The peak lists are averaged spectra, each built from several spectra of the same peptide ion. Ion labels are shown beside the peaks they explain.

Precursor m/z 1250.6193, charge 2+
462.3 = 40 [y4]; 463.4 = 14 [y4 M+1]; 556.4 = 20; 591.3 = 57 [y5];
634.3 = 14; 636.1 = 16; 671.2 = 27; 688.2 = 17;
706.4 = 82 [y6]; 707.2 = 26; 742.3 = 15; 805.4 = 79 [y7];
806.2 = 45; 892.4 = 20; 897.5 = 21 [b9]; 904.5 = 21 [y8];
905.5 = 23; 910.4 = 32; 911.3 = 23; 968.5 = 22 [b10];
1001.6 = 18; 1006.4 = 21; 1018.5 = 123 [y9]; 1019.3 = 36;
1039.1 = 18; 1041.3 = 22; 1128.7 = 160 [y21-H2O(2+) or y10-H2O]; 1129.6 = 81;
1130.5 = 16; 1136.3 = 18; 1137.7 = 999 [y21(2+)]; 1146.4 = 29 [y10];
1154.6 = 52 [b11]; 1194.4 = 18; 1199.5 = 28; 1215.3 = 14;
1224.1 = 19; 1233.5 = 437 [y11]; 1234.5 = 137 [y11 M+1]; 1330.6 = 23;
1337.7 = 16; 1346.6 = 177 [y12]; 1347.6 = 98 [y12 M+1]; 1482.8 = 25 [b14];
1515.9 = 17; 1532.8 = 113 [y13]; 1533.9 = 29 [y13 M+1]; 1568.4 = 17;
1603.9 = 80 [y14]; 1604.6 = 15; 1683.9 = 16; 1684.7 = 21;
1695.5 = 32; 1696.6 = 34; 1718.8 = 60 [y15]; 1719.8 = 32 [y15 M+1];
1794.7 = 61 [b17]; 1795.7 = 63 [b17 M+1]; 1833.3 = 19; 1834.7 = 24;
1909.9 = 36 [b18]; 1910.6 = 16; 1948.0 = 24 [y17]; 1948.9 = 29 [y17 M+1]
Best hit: LLPSAANDDAWLSQNVVDESVTR
Confidence: near certain
Modified residues: none; Formula: C107H170N30O39; Theoretical neutral mass: 2499.2241 Da; Species: Schizosaccharomyces pombe; Order taken from the database: P3-A6, N7-D8, S20-R23

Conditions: Sample species: Schizosaccharomyces pombe. Fragmented by CID. Expect fragment mass errors of up to 0.5 m/z.